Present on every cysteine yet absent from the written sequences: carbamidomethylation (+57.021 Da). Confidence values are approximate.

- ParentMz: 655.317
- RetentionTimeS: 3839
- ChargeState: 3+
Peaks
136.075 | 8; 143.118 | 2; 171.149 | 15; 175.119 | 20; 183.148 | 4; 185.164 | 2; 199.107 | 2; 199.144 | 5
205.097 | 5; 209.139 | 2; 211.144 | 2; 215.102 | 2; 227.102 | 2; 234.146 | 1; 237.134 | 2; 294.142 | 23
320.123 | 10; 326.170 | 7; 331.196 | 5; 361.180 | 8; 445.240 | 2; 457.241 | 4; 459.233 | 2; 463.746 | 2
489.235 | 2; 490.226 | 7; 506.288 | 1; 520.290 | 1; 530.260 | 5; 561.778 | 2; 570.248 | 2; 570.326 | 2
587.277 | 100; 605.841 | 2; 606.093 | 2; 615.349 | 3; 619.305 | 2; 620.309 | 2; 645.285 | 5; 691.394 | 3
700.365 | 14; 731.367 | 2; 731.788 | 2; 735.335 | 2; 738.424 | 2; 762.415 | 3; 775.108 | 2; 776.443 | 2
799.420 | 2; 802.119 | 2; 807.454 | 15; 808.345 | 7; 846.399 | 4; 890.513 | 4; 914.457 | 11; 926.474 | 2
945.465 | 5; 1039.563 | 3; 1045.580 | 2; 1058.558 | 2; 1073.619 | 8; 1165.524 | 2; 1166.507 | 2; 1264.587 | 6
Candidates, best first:
1. FGDPLDYK[+114.0429]DVIPEADR: almost certain, 99%
PTMs: a diglycine remnant of ubiquitin on K8
Formula: C87H130N22O30
Calculated monoisotopic mass: 1962.9323 Da
Share of listed intensity explained: 70%
Backbone bonds with an ion: 12 of 15
Stretches of unproven order: F1-G2, P4-L5, A14-D15
Matched peaks:
  136.075 Y immonium
  175.119 y1
  183.148 internal PL-CO
  199.107 internal PE-CO
  205.097 b2
  211.144 internal PL
  215.102 internal DV
  227.102 internal PE
  294.142 y5^2
  320.123 b3
  326.170 internal DPL
  361.180 y3
  457.241 internal K[+114.0429]DV
  489.235 internal PLDY
  490.226 y4
  530.260 b5
  570.248 y5-NH3
  570.326 internal K[+114.0429]DVI
  587.277 y5
  645.285 b6
  700.365 y6
  731.367 internal PLDYK[+114.0429]
  799.420 y7
  808.345 b7
  846.399 internal PLDYK[+114.0429]D
  914.457 y8
  1165.524 b9
  1264.587 b10

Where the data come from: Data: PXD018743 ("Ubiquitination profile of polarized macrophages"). Derived from Mus musculus. Recorded for this sample: material: macrophages; treatment: vehicle (PBS); extract: K-ε-GG ubiquitin remnant peptide enrichment. The digestion used trypsin. The peptide ions were fragmented by HCD; the mass spectrometer was Q Exactive.